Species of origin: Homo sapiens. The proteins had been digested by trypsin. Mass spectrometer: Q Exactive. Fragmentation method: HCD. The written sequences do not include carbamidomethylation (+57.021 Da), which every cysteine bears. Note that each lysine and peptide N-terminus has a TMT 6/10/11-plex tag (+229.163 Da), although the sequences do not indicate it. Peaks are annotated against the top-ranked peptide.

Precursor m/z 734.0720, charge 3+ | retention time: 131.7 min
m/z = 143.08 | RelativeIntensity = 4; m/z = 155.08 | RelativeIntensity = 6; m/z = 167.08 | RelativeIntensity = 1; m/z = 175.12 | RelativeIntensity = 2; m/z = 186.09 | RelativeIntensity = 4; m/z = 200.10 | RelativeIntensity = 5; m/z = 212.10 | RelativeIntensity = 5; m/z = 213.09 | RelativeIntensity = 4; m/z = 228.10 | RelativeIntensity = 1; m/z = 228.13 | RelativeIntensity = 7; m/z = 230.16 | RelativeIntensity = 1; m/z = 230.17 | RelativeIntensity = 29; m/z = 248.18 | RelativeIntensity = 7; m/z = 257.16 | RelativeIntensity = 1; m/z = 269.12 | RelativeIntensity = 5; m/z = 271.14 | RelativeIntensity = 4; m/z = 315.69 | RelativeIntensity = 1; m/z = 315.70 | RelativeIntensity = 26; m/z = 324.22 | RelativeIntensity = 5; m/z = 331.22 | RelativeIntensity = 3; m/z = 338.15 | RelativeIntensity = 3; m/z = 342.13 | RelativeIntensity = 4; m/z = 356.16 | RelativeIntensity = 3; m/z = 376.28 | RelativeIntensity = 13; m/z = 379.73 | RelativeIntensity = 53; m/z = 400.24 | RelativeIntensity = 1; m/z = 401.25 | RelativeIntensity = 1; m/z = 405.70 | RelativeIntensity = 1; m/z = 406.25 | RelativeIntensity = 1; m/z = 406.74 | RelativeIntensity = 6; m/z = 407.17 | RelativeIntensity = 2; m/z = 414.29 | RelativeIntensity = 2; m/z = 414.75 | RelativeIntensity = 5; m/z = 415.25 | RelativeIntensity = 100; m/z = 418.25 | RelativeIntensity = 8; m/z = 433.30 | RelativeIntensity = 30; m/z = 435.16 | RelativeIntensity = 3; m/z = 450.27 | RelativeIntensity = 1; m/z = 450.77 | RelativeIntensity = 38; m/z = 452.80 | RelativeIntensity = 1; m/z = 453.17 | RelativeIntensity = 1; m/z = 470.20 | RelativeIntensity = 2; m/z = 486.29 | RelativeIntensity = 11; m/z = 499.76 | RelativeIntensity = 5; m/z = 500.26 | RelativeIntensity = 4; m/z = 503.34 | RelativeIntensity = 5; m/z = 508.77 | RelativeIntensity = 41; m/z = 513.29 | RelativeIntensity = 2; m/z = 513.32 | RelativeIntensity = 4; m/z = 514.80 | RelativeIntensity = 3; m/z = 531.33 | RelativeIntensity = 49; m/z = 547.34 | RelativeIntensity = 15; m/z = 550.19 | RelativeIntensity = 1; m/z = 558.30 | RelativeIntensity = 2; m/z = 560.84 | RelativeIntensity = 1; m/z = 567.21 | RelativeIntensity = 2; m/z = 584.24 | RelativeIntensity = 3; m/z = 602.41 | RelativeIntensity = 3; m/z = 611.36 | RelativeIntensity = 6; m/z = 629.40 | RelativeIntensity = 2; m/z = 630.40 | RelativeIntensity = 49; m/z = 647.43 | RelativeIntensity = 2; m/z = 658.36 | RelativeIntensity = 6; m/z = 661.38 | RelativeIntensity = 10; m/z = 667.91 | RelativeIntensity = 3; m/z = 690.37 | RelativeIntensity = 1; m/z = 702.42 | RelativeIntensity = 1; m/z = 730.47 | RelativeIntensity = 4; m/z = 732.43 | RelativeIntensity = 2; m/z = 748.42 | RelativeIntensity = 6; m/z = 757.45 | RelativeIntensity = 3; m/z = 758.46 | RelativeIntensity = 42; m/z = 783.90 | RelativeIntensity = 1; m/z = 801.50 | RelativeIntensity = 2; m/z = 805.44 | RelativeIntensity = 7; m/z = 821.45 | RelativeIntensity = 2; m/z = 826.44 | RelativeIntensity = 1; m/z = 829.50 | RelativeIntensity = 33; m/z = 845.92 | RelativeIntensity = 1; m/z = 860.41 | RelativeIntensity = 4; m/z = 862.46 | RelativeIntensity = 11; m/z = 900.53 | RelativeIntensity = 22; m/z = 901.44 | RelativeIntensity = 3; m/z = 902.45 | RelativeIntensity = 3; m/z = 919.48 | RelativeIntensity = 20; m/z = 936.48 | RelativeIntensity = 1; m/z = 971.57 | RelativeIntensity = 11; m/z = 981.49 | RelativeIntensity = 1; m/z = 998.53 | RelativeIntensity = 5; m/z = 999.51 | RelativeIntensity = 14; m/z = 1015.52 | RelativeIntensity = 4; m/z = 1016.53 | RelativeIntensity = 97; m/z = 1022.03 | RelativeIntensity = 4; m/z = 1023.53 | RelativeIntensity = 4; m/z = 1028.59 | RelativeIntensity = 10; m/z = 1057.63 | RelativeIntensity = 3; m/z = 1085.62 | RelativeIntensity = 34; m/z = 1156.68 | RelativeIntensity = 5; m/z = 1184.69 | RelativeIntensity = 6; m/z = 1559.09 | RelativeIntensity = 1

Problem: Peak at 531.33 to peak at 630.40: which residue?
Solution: Gap of 99.07 observed, consistent with residue mass 99.07 for valine (V).

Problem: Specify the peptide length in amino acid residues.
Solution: The peptide is 20 residues long.

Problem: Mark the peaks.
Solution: 376.28 (y_1 +K); 433.30 (y_2 +G); 547.34 (y_3 +N); 661.38 (y_4 +N); 748.42 (y_5 +S); 805.44 (y_6 +G); 862.46 (y_7 +G); 919.48 (y_8 +G); 1016.53 (y_9 +P); 508.77 (y_9(2+)); 558.30 (y_10(2+) +V); 331.22 (b_1 +T); 418.25 (b_2 +S); 531.33 (b_3 +I); 630.40 (b_4 +V); 758.46 (b_5 +Q); 829.50 (b_6 +A); 900.53 (b_7 +A); 971.57 (b_8 +A); 1028.59 (b_9 +G); 1085.62 (b_10 +G); 1184.69 (b_11 +V); 902.45 (y_8-NH3); 998.53 (y_9-H2O); 999.51 (y_9-NH3); 499.76 (y_9-H2O(2+)); 500.26 (y_9-NH3(2+)); 826.44 (y_17-H2O(2+)); 400.24 (b_2-H2O); 513.32 (b_3-H2O); 503.34 (a_3); 602.41 (a_4); 730.47 (a_5); 801.50 (a_6); 1057.63 (a_10); 1156.68 (a_11); 143.08 (internal AA); 155.08 (internal PG); 186.09 (internal AGG); 200.10 (internal QA); 212.10 (internal PGG); 228.13 (internal VQ); 269.12 (internal PGGG); 271.14 (internal QAA); 356.16 (internal PGGGS); 470.20 (internal PGGGSN); 230.17 (whole tag)

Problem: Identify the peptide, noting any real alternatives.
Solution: TSIVQAAAGGVPGGGSNNGK - very strong, 99%

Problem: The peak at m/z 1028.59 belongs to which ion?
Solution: m/z: 1028.59 | Ion: b_9 | Description: the first 9 residues (TSIVQAAAG), charge 1+

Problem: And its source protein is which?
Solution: PDZ and LIM domain protein 7 (PDLIM7, Q9NR12), residues 259 to 278.